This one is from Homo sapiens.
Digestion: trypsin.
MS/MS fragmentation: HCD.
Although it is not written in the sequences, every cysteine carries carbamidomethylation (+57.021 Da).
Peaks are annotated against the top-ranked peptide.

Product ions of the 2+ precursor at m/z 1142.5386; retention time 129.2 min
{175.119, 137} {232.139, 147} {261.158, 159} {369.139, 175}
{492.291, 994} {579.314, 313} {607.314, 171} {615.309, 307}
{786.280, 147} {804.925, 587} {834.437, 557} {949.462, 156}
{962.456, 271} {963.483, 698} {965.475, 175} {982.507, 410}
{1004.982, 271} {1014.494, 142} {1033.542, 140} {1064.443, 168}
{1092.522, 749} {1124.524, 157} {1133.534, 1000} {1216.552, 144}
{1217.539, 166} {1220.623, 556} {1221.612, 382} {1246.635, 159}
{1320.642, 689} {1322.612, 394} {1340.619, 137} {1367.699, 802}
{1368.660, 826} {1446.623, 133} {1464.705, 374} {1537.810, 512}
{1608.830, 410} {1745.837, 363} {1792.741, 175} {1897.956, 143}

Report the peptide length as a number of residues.
Length: 21 residues.

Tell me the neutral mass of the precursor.
With 1.00728 as the proton mass, (m/z − 1.00728) × 2 = 2283.063 Da.

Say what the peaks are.
175.119 y1 +R | 232.139 y2 +G | 492.291 y4 +FL | 607.314 y5 +D | 834.437 y8 +GGL | 963.483 y9 +E | 1092.522 y10 +E | 1220.623 y11 +K | 1367.699 y12 +F | 1537.810 y14 +GL | 1608.830 y15 +A | 804.925 y15²⁺ | 1897.956 y18 +SSD | 949.462 y18²⁺ | 1064.443 b10 | 1004.982 y19-NH3²⁺ | 369.139 b3-H2O | 786.280 b8-H2O | 1133.534 parent-H2O²⁺ | 261.158 LF internal

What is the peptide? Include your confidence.
1. EEQSSDAGLFKEEGGLDFLGR (secure)

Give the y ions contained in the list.
y1, y2, y4, y5, y8, y9, y10, y11, y12, y14, y15 and y18.